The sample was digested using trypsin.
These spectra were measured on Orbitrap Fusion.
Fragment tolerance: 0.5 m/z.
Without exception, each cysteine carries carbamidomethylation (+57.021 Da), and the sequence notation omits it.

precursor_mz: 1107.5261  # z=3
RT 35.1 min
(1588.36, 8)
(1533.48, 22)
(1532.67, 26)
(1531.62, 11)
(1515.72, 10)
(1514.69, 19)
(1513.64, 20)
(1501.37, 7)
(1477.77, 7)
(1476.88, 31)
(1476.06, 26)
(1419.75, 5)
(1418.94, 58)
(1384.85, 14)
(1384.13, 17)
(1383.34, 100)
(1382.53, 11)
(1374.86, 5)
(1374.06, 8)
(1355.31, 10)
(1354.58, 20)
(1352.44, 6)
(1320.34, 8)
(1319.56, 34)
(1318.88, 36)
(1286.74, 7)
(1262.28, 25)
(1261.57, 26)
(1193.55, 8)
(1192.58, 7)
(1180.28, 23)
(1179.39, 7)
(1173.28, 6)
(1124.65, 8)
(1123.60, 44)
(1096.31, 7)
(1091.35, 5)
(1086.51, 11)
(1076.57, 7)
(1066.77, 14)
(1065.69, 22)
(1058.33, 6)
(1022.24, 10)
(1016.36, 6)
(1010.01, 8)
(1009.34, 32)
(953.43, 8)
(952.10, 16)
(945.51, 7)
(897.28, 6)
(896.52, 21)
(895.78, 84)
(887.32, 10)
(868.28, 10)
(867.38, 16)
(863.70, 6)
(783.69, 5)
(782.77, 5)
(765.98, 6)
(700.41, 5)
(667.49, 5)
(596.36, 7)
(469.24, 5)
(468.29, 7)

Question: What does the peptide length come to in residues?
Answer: Residue count: 30.

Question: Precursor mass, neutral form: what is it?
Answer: 3319.556 Da = 3 × (m/z − 1.00728).

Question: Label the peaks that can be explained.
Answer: y10 1192.58; y15(2+) 867.38; y16(2+) +G 895.78; y17(2+) +I 952.10; y18(2+) +N 1009.34; y19(2+) +L 1065.69; y22(2+) +YLD 1261.57; y23(2+) +D 1318.88; y24(2+) +A 1354.58; y25(2+) +G 1382.53; y27(2+) +DA 1476.06; y28(2+) +L 1532.67; y28(3+) 1022.24; b10 1076.57; b14 1531.62; b4-H2O 468.29; b9-H2O 945.51; b12-H2O 1286.74; b14-H2O 1513.64; b14-H2O isotope 1514.69

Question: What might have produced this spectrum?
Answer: EQLDAGADYLDLNIGPAEKDGEELM[Oxidation]QWGVK
Probability: 98%
Runners-up: none in contention

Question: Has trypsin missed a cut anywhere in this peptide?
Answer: The chain stayed uncut after K19, which makes 1.